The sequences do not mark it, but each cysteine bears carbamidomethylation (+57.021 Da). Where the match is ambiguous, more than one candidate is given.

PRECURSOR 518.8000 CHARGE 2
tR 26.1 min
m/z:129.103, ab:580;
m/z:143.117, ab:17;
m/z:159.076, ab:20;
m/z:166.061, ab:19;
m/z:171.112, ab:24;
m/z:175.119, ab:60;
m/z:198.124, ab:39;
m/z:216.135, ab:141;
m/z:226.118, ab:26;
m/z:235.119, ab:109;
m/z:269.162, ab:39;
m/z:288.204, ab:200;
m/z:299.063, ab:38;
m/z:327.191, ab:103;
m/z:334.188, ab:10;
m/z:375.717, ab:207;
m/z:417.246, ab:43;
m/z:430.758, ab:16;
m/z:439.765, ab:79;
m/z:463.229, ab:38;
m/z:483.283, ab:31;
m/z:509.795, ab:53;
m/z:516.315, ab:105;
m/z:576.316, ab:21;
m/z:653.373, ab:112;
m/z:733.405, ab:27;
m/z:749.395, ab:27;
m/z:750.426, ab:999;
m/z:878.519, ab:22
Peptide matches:
- ASKPHVEIR: 99%
Monoisotopic mass: 1035.5825 Da | Mass error: +2.8 ppm | Explained intensity: 78% | Bond coverage: 8 of 8 | Species: Homo sapiens | Precursor neutral mass: 1035.585 Da
Fragment assignments: 159.076 [b2], 175.119 [y1], 198.124 [internal SK-H2O], 216.135 [internal SK], 235.119 [internal PH], 269.162 [b3-H2O], 288.204 [y2], 327.191 [y5 2+], 334.188 [internal PHV], 375.717 [y6 2+], 417.246 [y3], 430.758 [y7-H2O 2+], 439.765 [y7 2+], 463.229 [internal PHVE], 483.283 [y8 2+], 509.795 [p-H2O 2+], 516.315 [y4], 576.316 [internal PHVEI], 653.373 [y5], 733.405 [y6-NH3], 749.395 [b7], 750.426 [y6], 878.519 [y7]

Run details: The sample comes from Homo sapiens. Method used for fragmentation: HCD.